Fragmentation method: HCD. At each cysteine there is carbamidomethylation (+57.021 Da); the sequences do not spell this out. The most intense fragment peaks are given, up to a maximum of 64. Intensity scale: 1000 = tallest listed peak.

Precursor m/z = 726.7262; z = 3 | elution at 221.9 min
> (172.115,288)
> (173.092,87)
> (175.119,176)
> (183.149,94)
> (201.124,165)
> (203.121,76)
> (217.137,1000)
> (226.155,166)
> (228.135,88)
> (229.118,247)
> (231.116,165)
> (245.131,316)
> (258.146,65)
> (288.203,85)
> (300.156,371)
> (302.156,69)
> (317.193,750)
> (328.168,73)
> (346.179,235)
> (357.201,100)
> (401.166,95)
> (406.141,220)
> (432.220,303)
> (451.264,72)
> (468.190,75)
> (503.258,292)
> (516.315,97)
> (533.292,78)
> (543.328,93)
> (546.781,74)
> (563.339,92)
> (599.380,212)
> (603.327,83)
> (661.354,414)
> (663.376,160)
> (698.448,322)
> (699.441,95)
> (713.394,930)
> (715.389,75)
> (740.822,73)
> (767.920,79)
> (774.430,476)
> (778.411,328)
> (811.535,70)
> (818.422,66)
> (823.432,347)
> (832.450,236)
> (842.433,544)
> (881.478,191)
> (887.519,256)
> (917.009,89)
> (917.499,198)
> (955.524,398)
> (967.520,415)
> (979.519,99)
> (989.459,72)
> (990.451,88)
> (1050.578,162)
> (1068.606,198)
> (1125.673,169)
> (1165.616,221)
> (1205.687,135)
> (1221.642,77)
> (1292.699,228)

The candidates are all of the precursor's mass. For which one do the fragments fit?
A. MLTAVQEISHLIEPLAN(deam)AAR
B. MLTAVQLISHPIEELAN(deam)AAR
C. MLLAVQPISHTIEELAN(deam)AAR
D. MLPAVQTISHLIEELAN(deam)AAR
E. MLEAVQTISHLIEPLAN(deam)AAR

Selected: A, MLTAVQEISHLIEPLAN(deam)AAR.

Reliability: 99%
Fragment matches: 173.09 internal TA | 175.12 y1 | 201.12 internal IS | 217.14 a2 | 228.14 internal VQ | 245.13 b2 | 300.16 internal LAN(deam) | 317.19 y3 | 328.17 b3-H2O | 346.18 b3 | 357.20 y7(2+) | 432.22 y4 | 451.26 internal ISHL | 503.26 y5 | 546.78 b10-H2O(2+) | 713.39 y7 | 767.92 y14(2+) | 823.43 y15-NH3(2+) | 842.43 y8 | 881.48 y16(2+) | 917.01 y17(2+) | 955.52 y9 | 967.52 y18(2+) | 1068.61 y10 | 1292.70 y12